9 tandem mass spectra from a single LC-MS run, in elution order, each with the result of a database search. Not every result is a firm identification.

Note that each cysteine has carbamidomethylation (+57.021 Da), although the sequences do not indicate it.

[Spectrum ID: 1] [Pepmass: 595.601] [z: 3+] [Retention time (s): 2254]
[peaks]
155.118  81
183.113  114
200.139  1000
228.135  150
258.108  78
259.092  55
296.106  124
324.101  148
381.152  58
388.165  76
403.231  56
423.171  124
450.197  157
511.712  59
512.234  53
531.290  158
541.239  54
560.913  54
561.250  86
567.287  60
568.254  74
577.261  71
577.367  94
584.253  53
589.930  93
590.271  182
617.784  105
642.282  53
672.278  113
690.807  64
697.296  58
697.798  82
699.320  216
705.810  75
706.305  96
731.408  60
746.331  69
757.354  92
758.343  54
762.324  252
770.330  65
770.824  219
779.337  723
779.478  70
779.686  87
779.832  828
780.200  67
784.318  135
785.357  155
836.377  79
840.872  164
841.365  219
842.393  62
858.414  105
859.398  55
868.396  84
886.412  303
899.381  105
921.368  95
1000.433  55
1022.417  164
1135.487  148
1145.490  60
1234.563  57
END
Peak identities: no assignments
Potential peptides: no peptide assigned

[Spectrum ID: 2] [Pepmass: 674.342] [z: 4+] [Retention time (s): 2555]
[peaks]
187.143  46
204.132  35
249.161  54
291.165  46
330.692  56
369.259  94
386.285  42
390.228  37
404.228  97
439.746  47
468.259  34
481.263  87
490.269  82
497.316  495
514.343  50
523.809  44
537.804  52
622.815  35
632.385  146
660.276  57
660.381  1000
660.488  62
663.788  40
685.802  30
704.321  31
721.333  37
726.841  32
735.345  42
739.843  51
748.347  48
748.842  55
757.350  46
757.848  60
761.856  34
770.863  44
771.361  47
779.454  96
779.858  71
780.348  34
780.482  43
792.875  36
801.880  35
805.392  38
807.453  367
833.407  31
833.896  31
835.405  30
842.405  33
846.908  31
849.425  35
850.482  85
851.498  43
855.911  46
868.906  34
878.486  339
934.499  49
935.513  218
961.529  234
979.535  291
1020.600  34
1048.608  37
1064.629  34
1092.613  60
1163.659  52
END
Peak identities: 204.132 = y3++ | 878.486 = y7 | 439.746 = y7++ | 979.535 = y8 | 490.269 = y8++ | 1092.613 = y9 | 390.228 = y3-NH3 | 961.529 = y8-H2O | 481.263 = y8-H2O++ | 537.804 = y9-H2O++
Potential peptides:
1. GGNM(+15.99)KEVFTRFCTGLTQIETLFK with an M+1 precursor: 45%

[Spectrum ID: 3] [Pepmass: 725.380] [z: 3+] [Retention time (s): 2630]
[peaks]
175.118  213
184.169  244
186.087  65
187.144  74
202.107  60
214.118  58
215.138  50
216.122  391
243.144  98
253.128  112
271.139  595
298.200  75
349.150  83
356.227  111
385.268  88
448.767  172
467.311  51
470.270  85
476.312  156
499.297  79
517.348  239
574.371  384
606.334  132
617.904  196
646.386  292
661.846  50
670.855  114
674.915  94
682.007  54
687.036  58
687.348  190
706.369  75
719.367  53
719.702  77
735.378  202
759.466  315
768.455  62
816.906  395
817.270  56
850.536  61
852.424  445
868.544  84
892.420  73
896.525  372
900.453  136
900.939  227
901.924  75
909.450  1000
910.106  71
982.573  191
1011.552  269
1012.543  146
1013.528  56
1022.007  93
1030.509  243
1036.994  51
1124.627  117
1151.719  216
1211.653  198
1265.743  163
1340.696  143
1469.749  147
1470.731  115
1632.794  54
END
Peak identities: 175.118 = y1 | 517.348 = y4 | 646.386 = y5 | 759.466 = y6 | 896.525 = y7 | 448.767 = y7++ | 1011.552 = y8 | 1124.627 = y9 | 1211.653 = y10 | 606.334 = y10++ | 1340.696 = y11 | 670.855 = y11++ | 1469.749 = y12 | 735.378 = y12++ | 1632.794 = y13 | 816.906 = y13++ | 852.424 = y14++ | 909.450 = y15++ | 1030.509 = y16++ | 356.227 = b2 | 470.270 = b3 | 661.846 = y11-H2O++ | 900.453 = y15-H2O++ | 900.939 = y15-NH3++ | 1022.007 = y16-NH3++ | 687.348 = b5-NH3 | 719.367 = prec-NH3+++ | 186.087 = internal NA | 187.144 = internal TL-CO | 215.138 = internal TL | 349.150 = internal NAY | 719.702 = prec-NH3+++ M+1
Potential peptides:
1. IK(+114.04)NAYEESLDHLETLKR with an M+1 precursor: 99%
PTMs: a diglycine remnant of ubiquitin on K2
Chemical formula: C94H153N27O32
Matched intensity: 60%
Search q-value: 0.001
Order not fixed by the main ion series: T14-K16

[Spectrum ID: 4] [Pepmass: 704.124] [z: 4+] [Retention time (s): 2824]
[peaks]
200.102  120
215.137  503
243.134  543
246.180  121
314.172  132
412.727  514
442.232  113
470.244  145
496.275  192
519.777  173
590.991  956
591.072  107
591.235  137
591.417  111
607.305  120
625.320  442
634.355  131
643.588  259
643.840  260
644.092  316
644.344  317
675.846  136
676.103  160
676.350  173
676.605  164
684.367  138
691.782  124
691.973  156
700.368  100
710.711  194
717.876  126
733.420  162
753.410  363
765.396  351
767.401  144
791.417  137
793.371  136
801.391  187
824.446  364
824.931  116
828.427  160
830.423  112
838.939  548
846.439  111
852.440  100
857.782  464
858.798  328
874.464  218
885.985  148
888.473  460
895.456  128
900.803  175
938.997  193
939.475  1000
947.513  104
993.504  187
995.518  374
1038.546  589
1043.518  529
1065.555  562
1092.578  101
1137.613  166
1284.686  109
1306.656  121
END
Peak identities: 246.180 = y2 | 496.275 = y4 | 625.320 = y5 | 753.410 = y6 | 824.446 = y7 | 412.727 = y7++ | 939.475 = y8 | 470.244 = y8++ | 1038.546 = y9 | 519.777 = y9++ | 1137.613 = y10 | 1284.686 = y11 | 885.985 = y16++ | 590.991 = y16+++ | 1065.555 = y19++ | 710.711 = y19+++ | 791.417 = y21+++ | 857.782 = y23+++ | 643.588 = y23++++ | 900.803 = y24+++ | 243.134 = b2 | 314.172 = b3 | 442.232 = b4 | 684.367 = b6 | 1043.518 = b9 | 765.396 = b14++ | 838.939 = b15++ | 888.473 = b16++ | 995.518 = b18++ | 607.305 = y5-H2O | 830.423 = b15-NH3++ | 215.137 = a2 | 200.102 = internal AQ | 643.840 = y23++++ M+1 | 644.092 = y23++++ M+2 | 644.344 = y23++++ M+3
Potential peptides:
1. IEAQNKPFDAK(+14.02)SSVFVVDAKESYVK: 85%
PTMs: methylation on K11
Chemical formula: C128H201N31O40
Matched intensity: 74%
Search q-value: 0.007
Order not fixed by the main ion series: N5-K6, P7-D9, A10-V14, S22-Y23, V24-K25

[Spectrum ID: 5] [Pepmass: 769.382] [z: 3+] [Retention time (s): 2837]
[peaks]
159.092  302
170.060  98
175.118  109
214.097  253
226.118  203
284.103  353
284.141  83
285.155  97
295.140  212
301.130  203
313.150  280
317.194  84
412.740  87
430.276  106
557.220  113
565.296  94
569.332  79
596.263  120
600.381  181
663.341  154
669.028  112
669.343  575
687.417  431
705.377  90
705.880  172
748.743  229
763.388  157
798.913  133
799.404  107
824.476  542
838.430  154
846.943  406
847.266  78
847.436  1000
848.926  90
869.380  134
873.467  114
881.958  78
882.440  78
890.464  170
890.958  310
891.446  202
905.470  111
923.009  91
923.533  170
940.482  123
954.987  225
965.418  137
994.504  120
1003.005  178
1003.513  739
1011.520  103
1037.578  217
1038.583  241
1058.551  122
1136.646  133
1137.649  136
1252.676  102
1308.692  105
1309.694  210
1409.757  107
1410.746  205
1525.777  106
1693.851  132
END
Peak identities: 175.118 = y1 | 317.194 = y3 | 430.276 = y4 | 600.381 = y6 | 687.417 = y7 | 824.476 = y8 | 412.740 = y8++ | 923.533 = y9 | 1038.583 = y10 | 1137.649 = y11 | 569.332 = y11++ | 1252.676 = y12 | 1309.694 = y13 | 1410.746 = y14 | 705.880 = y14++ | 1525.777 = y15 | 763.388 = y15++ | 798.913 = y16++ | 1693.851 = y17 | 847.436 = y17++ | 890.958 = y18++ | 954.987 = y20++ | 1003.513 = y21++ | 669.343 = y21+++ | 301.130 = b2 | 838.430 = y17-H2O++ | 881.958 = y18-H2O++ | 882.440 = y18-NH3++ | 994.504 = y21-H2O++ | 284.103 = b2-NH3 | 226.118 = internal PGA | 557.220 = internal PADTGD | 159.092 = imm(W)
Potential peptides:
1. WNPGASPADTGDVN(+0.98)VHSGIIAAR: 90%
PTMs: deamidation on N14
Chemical formula: C99H152N30O34
Matched intensity: 63%
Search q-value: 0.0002
Order not fixed by the main ion series: W1-N2, G4-A5, G18-I19

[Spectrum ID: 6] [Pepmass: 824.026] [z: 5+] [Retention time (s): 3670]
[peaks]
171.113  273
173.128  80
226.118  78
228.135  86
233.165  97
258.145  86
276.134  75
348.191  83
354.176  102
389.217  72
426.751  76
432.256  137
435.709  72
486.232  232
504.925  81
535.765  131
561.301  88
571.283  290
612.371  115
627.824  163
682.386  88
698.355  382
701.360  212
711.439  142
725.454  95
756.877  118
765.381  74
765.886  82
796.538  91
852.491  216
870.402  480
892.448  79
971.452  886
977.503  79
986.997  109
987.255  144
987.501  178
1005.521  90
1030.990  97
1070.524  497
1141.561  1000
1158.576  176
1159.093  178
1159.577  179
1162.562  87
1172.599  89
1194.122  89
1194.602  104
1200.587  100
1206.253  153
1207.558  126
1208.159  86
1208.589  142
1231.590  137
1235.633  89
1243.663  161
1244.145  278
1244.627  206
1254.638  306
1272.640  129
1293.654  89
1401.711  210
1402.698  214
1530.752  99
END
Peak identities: 432.256 = y4 | 561.301 = y5 | 698.355 = y6 | 870.402 = y8 | 435.709 = y8++ | 971.452 = y9 | 486.232 = y9++ | 1070.524 = y10 | 535.765 = y10++ | 1141.561 = y11 | 571.283 = y11++ | 1254.638 = y12 | 627.824 = y12++ | 1401.711 = y13 | 701.360 = y13++ | 765.381 = y14++ | 1030.990 = y19++ | 1231.590 = y22++ | 1206.253 = y32+++ | 171.113 = b2 | 258.145 = b3 | 852.491 = b8 | 426.751 = b8++ | 1244.145 = b22++ | 1293.654 = b23++ | 756.877 = y14-NH3++ | 1530.752 = y27-NH3++ | 1235.633 = b22-NH3++ | 226.118 = internal PQ | 228.135 = internal QV | 276.134 = internal QF | 354.176 = internal PQQ | 389.217 = internal IQF | 765.886 = y14++ M+1
Potential peptides:
1. VASLKPQQVSIQFQVHYTTN(+0.98)TDVQFIAVTGDHESLGR with an M+1 precursor: 35%
2. VASLKPQQVSIQFQVHYTTNTDVQFIAVTGDHESLGR with an M+2 precursor: 25%
3. VASLKPQQVSIQFQVHYTTNTDVQ(+0.98)FIAVTGDHESLGR with an M+1 precursor: 20%
4. VASLKPQQVSIQ(+0.98)FQVHYTTNTDVQFIAVTGDHESLGR with an M+1 precursor: 5%
The 1 Da shift has two readings: isotope or deamidation.

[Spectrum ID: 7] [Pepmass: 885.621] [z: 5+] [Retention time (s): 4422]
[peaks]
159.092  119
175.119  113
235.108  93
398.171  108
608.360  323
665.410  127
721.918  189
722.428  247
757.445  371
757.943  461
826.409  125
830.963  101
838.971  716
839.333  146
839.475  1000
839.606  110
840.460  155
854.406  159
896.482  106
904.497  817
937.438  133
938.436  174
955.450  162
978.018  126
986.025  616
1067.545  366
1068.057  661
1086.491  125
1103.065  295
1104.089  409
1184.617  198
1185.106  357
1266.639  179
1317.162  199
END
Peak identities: 175.119 = y1 | 608.360 = y10++ | 721.918 = y12++ | 757.445 = y13++ | 838.971 = y14++ | 904.497 = y15++ | 986.025 = y16++ | 1067.545 = y17++ | 1103.065 = y18++ | 1184.617 = y19++ | 854.406 = b7 | 955.450 = b8 | 1086.491 = b9 | 937.438 = b8-H2O | 938.436 = b8-NH3 | 826.409 = a7 | 235.108 = internal YA | 398.171 = internal YYA | 159.092 = imm(W) | 757.943 = y13++ M+1 | 839.475 = y14++ M+1
Potential peptides:
1. SPKPEEWTMEN(+0.98)NPSYTYYAYYMYANITVLNSLRKER with an M+1 precursor: 35%
2. SPKPEEWTMENN(+0.98)PSYTYYAYYMYANITVLNSLRKER with an M+1 precursor: 35%
3. SPKPEEWTMENNPSYTYYAYYMYANITVLNSLRKER with an M+2 precursor: 15%
The 1 Da shift has two readings: isotope or deamidation.

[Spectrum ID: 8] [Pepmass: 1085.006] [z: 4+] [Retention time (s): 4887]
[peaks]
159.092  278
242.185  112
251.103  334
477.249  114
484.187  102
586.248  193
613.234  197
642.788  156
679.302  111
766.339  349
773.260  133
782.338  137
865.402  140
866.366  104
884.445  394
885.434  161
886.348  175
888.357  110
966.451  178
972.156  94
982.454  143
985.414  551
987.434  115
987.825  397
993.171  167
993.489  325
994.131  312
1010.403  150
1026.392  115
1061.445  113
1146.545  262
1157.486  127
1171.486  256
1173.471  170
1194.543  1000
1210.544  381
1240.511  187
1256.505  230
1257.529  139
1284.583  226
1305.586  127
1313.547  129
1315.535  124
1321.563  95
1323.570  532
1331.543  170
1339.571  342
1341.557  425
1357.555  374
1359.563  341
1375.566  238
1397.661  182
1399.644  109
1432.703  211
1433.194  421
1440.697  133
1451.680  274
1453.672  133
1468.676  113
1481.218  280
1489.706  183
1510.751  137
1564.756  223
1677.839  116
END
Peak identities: 477.249 = y4 | 679.302 = y6 | 766.339 = y7 | 865.402 = y8 | 966.451 = y9 | 1194.543 = y11 | 1323.570 = y12 | 1451.680 = y13 | 1564.756 = y14 | 1677.839 = y15 | 1432.703 = y24++ | 1481.218 = y25++ | 987.825 = y25+++ | 1026.392 = b8 | 1173.471 = b9 | 1375.566 = b11 | 1305.586 = y12-H2O | 1256.505 = b10-H2O | 1357.555 = b11-H2O | 1171.486 = b19-H2O++ | 251.103 = a2 | 242.185 = internal LK | 484.187 = internal PPCE | 773.260 = internal PPCEEC | 159.092 = imm(W) | 1433.194 = y24++ M+1
Potential peptides:
1. DYW(+15.99)TYHGSFTTPPCEECIVWLLLKEPMTVSSDQMAK with an M+1 precursor: 40%
2. DYWTYHGSFTTPP(+15.99)CEECIVWLLLKEPMTVSSDQMAK with an M+1 precursor: 15%
3. DYWTYHGSFTTP(+15.99)PCEECIVWLLLKEPMTVSSDQMAK with an M+1 precursor: 15%
4. DYWTYHGSFTTPPCEECIVW(+15.99)LLLKEPMTVSSDQMAK with an M+1 precursor: 10%
These differ only in where the modification sits.

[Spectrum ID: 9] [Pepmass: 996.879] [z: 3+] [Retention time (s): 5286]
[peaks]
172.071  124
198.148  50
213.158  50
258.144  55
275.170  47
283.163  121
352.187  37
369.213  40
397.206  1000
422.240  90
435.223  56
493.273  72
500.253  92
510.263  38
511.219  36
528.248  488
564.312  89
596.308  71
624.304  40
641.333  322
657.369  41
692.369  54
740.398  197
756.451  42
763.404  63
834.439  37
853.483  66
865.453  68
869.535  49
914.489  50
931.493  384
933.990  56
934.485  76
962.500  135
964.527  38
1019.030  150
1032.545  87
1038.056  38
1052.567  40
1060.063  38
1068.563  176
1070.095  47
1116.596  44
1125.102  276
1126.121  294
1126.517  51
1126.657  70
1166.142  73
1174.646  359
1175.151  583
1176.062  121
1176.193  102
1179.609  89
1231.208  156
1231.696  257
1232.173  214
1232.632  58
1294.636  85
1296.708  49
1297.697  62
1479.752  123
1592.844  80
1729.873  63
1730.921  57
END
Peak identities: 275.170 = y2 | 422.240 = y3 | 493.273 = y4 | 564.312 = y5 | 692.369 = y6 | 763.404 = y7 | 834.439 = y8 | 931.493 = y9 | 1032.545 = y10 | 1179.609 = y11 | 1294.636 = y12 | 1479.752 = y14 | 1592.844 = y15 | 1729.873 = y16 | 865.453 = y16++ | 933.990 = y17++ | 962.500 = y18++ | 1019.030 = y19++ | 1068.563 = y20++ | 1125.102 = y21++ | 1174.646 = y22++ | 1231.208 = y23++ | 528.248 = b5 | 641.333 = b6 | 740.398 = b7 | 853.483 = b8 | 258.144 = y2-NH3 | 1060.063 = y20-NH3++ | 1116.596 = y21-NH3++ | 1166.142 = y22-NH3++ | 511.219 = b5-NH3 | 624.304 = b6-NH3 | 500.253 = a5 | 213.158 = internal IV | 510.263 = internal PAAQAA | 934.485 = y17++ M+1 | 1175.151 = y22++ M+1
Potential peptides:
1. LLGN(-17.03)M(+15.99)IVIVLGHHLGKDFTPAAQAAFQK: 70%

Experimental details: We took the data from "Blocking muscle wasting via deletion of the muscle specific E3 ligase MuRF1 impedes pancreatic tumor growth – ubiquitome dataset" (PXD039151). Material from Mus musculus was analysed. The study asks whether the muscle-specific E3 ubiquitin ligase MuRF1 is required for muscle wasting caused by pancreatic cancer. Wild-type and MuRF1 knockout mice received orthotopic KPC pancreatic tumor cells or saline (sham), and tibialis anterior muscles were collected over tumor progression. This dataset covers the ubiquitinome, measured on pooled muscle samples per group. Sample details: material: tibialis anterior muscle (pooled); extract: diGly (K-ε-GG) ubiquitin remnant peptide enrichment. The protease here was trypsin. Which instrument and fragmentation? Orbitrap Fusion Lumos and HCD.